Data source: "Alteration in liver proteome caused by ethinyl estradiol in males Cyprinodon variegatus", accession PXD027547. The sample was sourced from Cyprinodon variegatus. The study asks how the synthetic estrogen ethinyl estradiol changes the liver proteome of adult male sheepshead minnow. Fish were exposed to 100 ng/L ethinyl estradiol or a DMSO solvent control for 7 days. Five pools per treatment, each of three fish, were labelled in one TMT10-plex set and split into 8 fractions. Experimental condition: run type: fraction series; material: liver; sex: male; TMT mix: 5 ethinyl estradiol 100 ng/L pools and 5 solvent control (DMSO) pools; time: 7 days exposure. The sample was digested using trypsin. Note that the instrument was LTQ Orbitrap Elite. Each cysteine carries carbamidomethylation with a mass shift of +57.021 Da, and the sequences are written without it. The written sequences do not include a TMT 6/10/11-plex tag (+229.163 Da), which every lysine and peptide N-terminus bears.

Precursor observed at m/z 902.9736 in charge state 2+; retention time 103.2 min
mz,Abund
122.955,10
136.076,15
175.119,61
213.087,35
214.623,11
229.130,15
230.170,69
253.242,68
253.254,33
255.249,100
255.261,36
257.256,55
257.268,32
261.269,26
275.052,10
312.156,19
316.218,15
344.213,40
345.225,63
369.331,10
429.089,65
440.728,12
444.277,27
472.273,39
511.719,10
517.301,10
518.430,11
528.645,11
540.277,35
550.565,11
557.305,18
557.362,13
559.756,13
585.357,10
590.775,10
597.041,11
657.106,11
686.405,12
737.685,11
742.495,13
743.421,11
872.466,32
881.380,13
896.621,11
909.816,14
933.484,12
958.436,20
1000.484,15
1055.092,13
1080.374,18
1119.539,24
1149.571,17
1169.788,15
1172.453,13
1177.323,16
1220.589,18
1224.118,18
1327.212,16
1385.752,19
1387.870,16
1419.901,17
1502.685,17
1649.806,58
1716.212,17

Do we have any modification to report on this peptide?
No modifications to list.

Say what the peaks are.
- 175.12: y(1) +R
- 345.23: y(3) +VA
- 557.31: y(5) +PD
- 933.48: y(9)
- 1119.54: y(11) +GE
- 1220.59: y(12) +T
- 344.21: b(1) +N
- 472.27: b(2) +Q
- 585.36: b(3) +L
- 686.41: b(4) +T
- 743.42: b(5) +G
- 872.47: b(6) +E
- 1149.57: b(9) +YGG
- 229.13: y(2)-NH3
- 540.28: y(5)-NH3
- 316.22: a(1)
- 444.28: a(2)
- 557.36: a(3)
- 312.16: internal-VPD
- 136.08: immonium Y
- 230.17: whole tag

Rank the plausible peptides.
NQLTGEYGGVPDVAR (prob. 0.99)

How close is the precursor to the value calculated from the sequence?
Calculation gives m/z 902.9732, hence an error of +0.5 ppm.

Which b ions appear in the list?
b1, b2, b3, b4, b5, b6 and b9.